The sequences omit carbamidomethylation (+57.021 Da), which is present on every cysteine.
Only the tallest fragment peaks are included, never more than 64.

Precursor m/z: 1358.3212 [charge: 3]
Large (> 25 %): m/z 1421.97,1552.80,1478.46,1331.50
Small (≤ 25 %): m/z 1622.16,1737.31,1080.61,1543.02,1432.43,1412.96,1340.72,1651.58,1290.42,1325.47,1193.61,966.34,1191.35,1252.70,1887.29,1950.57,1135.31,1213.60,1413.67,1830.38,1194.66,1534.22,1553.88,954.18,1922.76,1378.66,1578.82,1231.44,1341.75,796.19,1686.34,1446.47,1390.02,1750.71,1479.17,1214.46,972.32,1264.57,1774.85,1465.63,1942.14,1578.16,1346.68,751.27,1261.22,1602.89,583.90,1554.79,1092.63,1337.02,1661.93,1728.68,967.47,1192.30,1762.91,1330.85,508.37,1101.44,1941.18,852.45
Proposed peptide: QTANWTESAELPTM[+15.9949]DISKSTDVVSSNALNNTNEGLYR
Estimated probability: 98%
Competing matches: -
Molecular formula: C170H270N48O66S
Calculated monoisotopic mass: 4071.8967 Da
Intensity explained: 61%
Backbone bonds with an ion: 22 of 36
Protein: Oligopeptide ABC transporter, substrate binding protein (oppA, F9UN51)
Location: 34-70
What each peak is: 1421.97 = y26²⁺; 1552.80 = y14; 1478.46 = y27²⁺; 1622.16 = y30²⁺; 1737.31 = y32²⁺; 1080.61 = y9; 1543.02 = y28²⁺; 1651.58 = y15; 1193.61 = y10; 966.34 = y8; 1887.29 = y34²⁺; 1135.31 = y21²⁺; 1213.60 = b11-H2O; 1194.66 = y10 iso1; 1534.22 = y28-NH3²⁺ or y28-H2O²⁺; 1553.88 = y14 iso1; 1922.76 = y35²⁺; 1378.66 = y12; 1231.44 = b11; 1686.34 = y31²⁺; 1750.71 = y16; 972.32 = b9-NH3; 1264.57 = y11; 1465.63 = y13; 1578.16 = y29²⁺; 1261.22 = b23²⁺; 1661.93 = b31²⁺; 967.47 = y8 iso1; 508.37 = y4; 1101.44 = b10-NH3; 852.45 = y7

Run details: Sample species: Lactiplantibacillus plantarum WCFS1. Experimental condition: strain: WCFS1; material: culture supernatant proteins; medium: chemically defined medium; extract: TCA precipitation, SDS-PAGE gel slices; genotype: lgt deletion mutant; fraction: gel slice 5. Cleavage enzyme: trypsin. Data were collected with CID fragmentation on LTQ Orbitrap. Low-resolution MS/MS; allow 0.5 m/z on fragment masses.